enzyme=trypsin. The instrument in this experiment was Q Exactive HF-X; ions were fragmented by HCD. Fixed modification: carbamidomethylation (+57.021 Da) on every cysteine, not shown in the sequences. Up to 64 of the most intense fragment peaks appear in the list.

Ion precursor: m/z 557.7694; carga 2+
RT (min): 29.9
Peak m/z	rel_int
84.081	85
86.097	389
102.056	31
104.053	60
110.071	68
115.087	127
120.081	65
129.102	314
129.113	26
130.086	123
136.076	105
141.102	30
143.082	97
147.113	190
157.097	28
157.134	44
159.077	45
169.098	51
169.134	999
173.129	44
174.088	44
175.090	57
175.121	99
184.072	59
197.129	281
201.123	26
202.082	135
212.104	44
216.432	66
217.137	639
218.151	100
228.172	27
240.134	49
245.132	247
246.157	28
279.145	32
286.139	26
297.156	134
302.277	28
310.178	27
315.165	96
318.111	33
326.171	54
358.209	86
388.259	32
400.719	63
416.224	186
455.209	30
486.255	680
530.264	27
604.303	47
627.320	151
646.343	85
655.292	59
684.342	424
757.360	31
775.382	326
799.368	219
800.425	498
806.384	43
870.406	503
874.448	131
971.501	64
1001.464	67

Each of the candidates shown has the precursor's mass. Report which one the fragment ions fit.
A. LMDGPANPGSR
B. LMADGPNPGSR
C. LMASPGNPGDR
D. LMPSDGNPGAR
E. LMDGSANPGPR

Answer: B
Series b and y, matched ions: 6 for A, 8 for B, 5 for C, 5 for D and 4 for E.

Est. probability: 0.99
What each peak is: 86.097 -> Imm-L/I; 104.053 -> Imm-M; 129.113 -> Imm-R; 175.121 -> y1; 217.137 -> a2; 245.132 -> b2; 318.111 -> int(MAD); 416.224 -> y4; 530.264 -> y5; 627.320 -> y6; 684.342 -> y7; 799.368 -> y8; 870.406 -> y9
Probable second peptide in the scan: AAPVEEEAVAK, charge 2, m/z 557.29; its peaks: 143.082 -> b2; 147.113 -> y1; 218.151 -> y2; 240.134 -> b3; 646.343 -> y6; 775.382 -> y7; 874.448 -> y8; 971.501 -> y9